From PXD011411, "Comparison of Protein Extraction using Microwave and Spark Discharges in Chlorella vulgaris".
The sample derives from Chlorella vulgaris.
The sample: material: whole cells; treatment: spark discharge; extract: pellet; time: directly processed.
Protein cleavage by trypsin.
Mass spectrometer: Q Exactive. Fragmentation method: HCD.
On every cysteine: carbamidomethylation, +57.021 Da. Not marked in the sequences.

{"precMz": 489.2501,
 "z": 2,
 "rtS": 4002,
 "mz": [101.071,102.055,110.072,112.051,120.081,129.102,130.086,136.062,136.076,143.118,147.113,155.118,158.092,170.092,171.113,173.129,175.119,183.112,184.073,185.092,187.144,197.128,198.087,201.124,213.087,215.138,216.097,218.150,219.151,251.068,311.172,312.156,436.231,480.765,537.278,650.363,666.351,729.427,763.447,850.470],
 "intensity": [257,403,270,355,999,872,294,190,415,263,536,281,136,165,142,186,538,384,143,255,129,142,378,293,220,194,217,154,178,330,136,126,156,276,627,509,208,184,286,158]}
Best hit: [Delta:H(2)C(2)]-VGETFEAAK (confidence 90%)
PTMs: an acetaldehyde adduct on the N-terminus
Monoisotopic mass: 976.4866 Da
Mass error: -0.9 ppm
Order not fixed by the main ion series: V1-G2, T4-A7
Peak labels: 120.081 imm F | 129.102 y1-H2O | 147.113 y1 | 102.055 imm E | 183.112 b2 | 130.086 y1-NH3 | 201.124 y2-NH3 | 155.118 a2 | 666.351 y6 | 218.150 y2 | 312.156 b3